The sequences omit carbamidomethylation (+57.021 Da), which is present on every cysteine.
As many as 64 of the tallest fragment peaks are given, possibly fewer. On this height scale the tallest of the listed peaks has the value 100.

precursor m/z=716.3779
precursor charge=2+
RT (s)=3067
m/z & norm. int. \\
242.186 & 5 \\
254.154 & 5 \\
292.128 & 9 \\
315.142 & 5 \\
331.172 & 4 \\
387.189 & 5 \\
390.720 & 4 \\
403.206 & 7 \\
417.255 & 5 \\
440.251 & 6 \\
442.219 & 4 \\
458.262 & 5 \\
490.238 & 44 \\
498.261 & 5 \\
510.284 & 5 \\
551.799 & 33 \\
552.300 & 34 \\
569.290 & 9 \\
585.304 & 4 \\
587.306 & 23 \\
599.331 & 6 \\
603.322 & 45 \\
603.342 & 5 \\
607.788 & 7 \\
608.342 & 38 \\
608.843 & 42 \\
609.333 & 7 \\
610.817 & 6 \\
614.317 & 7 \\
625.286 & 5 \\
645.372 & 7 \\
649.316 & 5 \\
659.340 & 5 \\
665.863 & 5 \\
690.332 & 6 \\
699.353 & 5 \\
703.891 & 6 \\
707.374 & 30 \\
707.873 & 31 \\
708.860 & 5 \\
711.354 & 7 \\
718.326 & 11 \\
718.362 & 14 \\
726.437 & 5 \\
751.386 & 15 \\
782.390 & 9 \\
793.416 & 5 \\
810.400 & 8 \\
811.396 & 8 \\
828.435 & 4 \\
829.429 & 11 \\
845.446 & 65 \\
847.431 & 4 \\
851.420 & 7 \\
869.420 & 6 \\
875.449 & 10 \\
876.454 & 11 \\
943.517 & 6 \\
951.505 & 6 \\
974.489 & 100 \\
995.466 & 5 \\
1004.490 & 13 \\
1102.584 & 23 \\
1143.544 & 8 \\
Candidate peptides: {"TDLKEELLSNNR": "very strong, 99%"}
Elemental formula: C59H102N18O23
Theoretical neutral mass: 1430.7365 Da
Error: +3.3 ppm
Intensity explained: 68%
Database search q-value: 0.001
Measured neutral mass: 1430.741 Da
Peptide ends: one end was not made by the enzyme
Explained peaks:
242.186  int(LK)
387.189  int(KEE)
403.206  y3
440.251  b4-H2O
458.262  b4
490.238  y4
551.799  y9²⁺
552.300  y9²⁺+i
569.290  b5-H2O
585.304  y5-H2O
587.306  b5
599.331  y10-H2O²⁺
603.322  y5
608.342  y10²⁺
608.843  y10²⁺+i
665.863  y11²⁺
707.374  p-H2O²⁺
707.873  p-NH3²⁺
828.435  y7-NH3
829.429  b7
845.446  y7
974.489  y8
1102.584  y9

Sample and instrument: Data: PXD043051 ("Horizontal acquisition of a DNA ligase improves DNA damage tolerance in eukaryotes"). Species sampled: Adineta vaga. Proteins were proteolysed with trypsin. Acquisition instrument: timsTOF Pro.